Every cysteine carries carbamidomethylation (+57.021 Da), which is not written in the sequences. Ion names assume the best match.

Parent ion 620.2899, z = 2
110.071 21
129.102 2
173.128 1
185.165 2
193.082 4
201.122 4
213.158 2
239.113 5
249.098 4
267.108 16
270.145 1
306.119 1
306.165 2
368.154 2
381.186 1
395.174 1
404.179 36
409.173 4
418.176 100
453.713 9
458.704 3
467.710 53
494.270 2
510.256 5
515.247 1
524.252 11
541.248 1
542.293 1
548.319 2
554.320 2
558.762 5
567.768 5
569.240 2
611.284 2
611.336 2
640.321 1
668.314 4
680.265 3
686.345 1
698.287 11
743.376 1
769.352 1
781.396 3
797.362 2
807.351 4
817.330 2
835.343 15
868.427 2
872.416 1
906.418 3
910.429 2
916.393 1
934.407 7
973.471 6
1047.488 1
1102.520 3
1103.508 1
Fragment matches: 110.071 (H immonium), 173.128 (int IS-CO), 185.165 (int VI-CO), 193.082 (y2), 201.122 (int IS), 213.158 (int VI), 239.113 (a2), 249.098 (b2-H2O), 267.108 (b2), 306.165 (y3), 368.154 (b3), 381.186 (int SGHV), 409.173 (b7-H2O²⁺), 418.176 (b7²⁺), 458.704 (b8-H2O²⁺), 467.710 (b8²⁺), 515.247 (b9-H2O²⁺), 524.252 (b9²⁺), 542.293 (y5), 558.762 (b10-H2O²⁺), 567.768 (b10²⁺), 611.284 (precursor-H2O²⁺), 686.345 (y7), 698.287 (b6), 807.351 (a7), 817.330 (b7-H2O), 835.343 (b7), 872.416 (y8), 906.418 (a8), 934.407 (b8), 973.471 (y9), 1047.488 (b9), 1102.520 (y10)
Best candidate: HETWSGHVISS (secure)
Chemical formula: C54H78N16O18; Calculated monoisotopic mass: 1238.5680 Da; Precursor error: -2.2 ppm; Matched intensity: 78%; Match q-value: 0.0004; Protein's organism: Homo sapiens; Observed mass: 1238.565 Da

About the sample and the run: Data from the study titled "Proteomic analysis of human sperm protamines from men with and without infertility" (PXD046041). Sampled organism(s): Homo sapiens. Sample conditions: material: sperm; extract: acid-extracted protamines, gel bands of protamine 1 and 2. Enzyme used for proteolysis: trypsin. Mass spectrometer: Orbitrap Fusion Lumos.